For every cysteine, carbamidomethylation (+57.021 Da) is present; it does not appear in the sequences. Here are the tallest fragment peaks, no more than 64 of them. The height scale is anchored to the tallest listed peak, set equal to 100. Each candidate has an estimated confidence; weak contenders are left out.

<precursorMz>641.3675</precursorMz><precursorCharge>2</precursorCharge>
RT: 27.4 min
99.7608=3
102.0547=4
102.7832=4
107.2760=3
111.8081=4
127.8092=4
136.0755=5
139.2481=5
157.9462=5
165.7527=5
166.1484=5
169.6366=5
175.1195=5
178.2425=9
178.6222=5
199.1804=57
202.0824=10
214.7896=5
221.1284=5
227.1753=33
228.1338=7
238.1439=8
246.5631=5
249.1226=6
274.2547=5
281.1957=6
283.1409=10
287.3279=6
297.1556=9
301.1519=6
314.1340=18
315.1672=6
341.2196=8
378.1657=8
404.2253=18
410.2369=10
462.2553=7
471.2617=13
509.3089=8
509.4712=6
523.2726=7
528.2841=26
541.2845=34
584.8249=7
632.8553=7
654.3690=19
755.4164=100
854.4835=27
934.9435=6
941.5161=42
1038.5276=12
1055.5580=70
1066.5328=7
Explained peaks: 175.1195 (y1) | 404.2253 (y4) | 541.2845 (y5) | 654.3690 (y6) | 755.4164 (y7) | 854.4835 (y8) | 941.5161 (y9) | 471.2617 (y9^2+) | 1055.5580 (y10) | 528.2841 (y10^2+) | 584.8249 (y11^2+) | 227.1753 (b2) | 341.2196 (b3) | 523.2726 (y5-18) | 462.2553 (y9-18^2+) | 1038.5276 (y10-17) | 410.2369 (b4-18) | 509.3089 (b5-18) | 199.1804 (a2) | 632.8553 (precursor-17^2+) | 202.0824 (internal NS) | 228.1338 (internal LN) | 283.1409 (internal NSV-18) | 297.1556 (internal LNS-18) | 301.1519 (internal NSV) | 315.1672 (internal LNS)
First choice: LLNSVTIHTGAR
P(correct): 99%
PTMs: none; Calculated mass: 1280.7201 Da; Cleavages seen: 9 of 11; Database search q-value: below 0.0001; Neutral mass: 1280.720 Da; Residues the ladder does not order: T9-A11

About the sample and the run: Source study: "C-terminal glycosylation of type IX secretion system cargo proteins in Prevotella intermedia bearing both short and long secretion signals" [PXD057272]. Sample origin: Prevotella intermedia ATCC 25611 = DSM 20706. Enzyme: trypsin. Spectrometer: Orbitrap Fusion Lumos.